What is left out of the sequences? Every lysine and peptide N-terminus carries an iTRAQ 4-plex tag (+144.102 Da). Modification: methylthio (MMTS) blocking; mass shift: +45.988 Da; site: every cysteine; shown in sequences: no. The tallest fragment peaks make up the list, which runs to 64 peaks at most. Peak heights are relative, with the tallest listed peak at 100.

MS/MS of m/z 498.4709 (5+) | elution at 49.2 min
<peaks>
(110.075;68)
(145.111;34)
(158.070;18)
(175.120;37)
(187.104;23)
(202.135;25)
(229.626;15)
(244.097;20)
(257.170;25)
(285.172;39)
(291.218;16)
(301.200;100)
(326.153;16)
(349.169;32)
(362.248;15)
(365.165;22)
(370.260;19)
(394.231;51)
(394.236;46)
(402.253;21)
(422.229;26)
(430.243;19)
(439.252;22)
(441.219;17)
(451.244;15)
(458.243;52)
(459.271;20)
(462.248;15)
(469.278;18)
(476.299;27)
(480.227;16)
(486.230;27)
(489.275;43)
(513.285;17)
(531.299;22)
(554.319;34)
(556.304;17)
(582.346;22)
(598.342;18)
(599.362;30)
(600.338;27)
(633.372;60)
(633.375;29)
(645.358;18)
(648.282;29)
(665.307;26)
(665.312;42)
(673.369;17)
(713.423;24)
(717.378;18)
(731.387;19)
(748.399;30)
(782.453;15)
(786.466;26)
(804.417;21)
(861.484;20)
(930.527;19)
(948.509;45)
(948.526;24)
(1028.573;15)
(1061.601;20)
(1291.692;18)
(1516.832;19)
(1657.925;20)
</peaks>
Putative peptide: GM[+15.9949]HQDVPKETISIDKGER (secure)
Modifications: oxidation on M2
Monoisotopic mass: 2487.3117 Da
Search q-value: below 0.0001
Stretches of unproven order: Q4-D5, E9-T10, K15-E17
Peak annotations: y1 at 175.120, b1 at 202.135, b2 at 349.169, b5++ at 365.165, b3-CH4SO at 422.229, y17^5 at 458.243, int(KGE) at 459.271, b3 at 486.230, y8++ at 531.299, y12+++ at 554.319, y4 at 633.375, b5-CH4SO at 665.312, y5-NH3 at 731.387, y5 at 748.399, y11++ at 782.453, y6 at 861.484, y7-H2O at 930.527, y7 at 948.526, y8 at 1061.601, y10 at 1291.692

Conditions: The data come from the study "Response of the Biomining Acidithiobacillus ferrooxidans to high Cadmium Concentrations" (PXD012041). Species sampled: Acidithiobacillus ferrooxidans ATCC 53993. The proteins had been digested by trypsin. Analysis was carried out on TripleTOF 5600.